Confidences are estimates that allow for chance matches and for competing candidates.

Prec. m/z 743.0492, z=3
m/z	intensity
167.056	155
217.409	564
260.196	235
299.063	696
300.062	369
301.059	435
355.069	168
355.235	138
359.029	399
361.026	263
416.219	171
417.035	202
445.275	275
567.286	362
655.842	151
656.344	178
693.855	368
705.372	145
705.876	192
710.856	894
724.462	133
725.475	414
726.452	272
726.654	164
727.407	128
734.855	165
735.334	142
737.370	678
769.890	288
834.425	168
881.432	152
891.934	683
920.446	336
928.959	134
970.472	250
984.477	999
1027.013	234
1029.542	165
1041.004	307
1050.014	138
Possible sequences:
- RIVENGQERVEVEEDGQLK (confidence 90%)
Modified residues: none | Formula: C92H155N29O35 | Calculated mass: 2226.1240 Da | Precursor error: +0.8 ppm | Share of listed intensity explained: 42% | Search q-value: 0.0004 | Protein match: DnaJ homolog subfamily B member 6 (Dnajb6, O54946) | Species: Mus musculus | Precursor neutral mass: 2226.126 Da | Order taken from the database: R1-E11
Assigned peaks: 260.20 -> y2, 445.28 -> y4, 655.84 -> b11^2, 656.34 -> b11^2 13C, 705.37 -> b12^2, 705.88 -> b12^2 13C, 737.37 -> precursor-17^3, 769.89 -> b13^2, 834.43 -> b14^2, 891.93 -> b15^2, 920.45 -> b16^2, 970.47 -> y17-18^2, 984.48 -> b17^2, 1027.01 -> y18-18^2, 1041.00 -> b18^2

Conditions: Species of origin: Mus musculus. Experimental condition: strain: NRAS-mutated mouse melanoma cells; material: cultured melanoma cells; medium: HAM F-12 with 10% fetal bovine serum; extract: anti-ARAF immunoprecipitation, on-bead tryptic digest. Protein cleavage by trypsin. Fragment spectra were generated by HCD and measured on Q Exactive HF-X.